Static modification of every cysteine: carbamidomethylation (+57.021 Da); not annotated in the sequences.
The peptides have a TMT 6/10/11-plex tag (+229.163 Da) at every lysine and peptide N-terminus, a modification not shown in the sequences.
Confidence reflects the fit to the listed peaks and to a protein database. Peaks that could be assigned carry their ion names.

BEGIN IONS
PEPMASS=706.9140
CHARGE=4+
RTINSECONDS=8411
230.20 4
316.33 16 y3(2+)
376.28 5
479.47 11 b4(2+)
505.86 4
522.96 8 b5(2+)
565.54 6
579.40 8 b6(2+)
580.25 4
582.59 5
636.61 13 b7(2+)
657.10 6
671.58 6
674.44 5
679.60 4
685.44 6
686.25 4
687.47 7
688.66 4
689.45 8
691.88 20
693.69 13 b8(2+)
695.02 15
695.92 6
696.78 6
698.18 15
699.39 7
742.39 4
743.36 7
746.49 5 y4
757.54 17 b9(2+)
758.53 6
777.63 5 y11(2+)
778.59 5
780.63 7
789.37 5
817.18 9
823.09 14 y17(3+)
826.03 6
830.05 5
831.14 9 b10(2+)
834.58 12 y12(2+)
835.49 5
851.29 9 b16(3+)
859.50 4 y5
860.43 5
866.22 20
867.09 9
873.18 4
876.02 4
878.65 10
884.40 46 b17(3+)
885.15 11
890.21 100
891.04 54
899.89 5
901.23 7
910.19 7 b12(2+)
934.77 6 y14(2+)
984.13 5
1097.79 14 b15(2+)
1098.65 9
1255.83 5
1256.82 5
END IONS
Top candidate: EQIKSLNNQFASFIDKVR
Probability: 0.99
Calculated monoisotopic mass: 2823.6215 Da
Matched intensity: 32%
Bonds covered: 14 of 17
Precursor neutral mass: 2823.627 Da

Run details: The sample comes from Homo sapiens. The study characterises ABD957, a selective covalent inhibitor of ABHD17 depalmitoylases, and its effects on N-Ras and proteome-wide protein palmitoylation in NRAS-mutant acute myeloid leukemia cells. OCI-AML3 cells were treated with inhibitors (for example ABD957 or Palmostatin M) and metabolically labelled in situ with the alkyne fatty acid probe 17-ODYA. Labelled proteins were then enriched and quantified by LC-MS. Recorded for this sample: strain: OCI-AML3; material: cells. Protein digestion was performed with trypsin. Ion dissociation was performed by CID. Fragment tolerance: 0.5 m/z.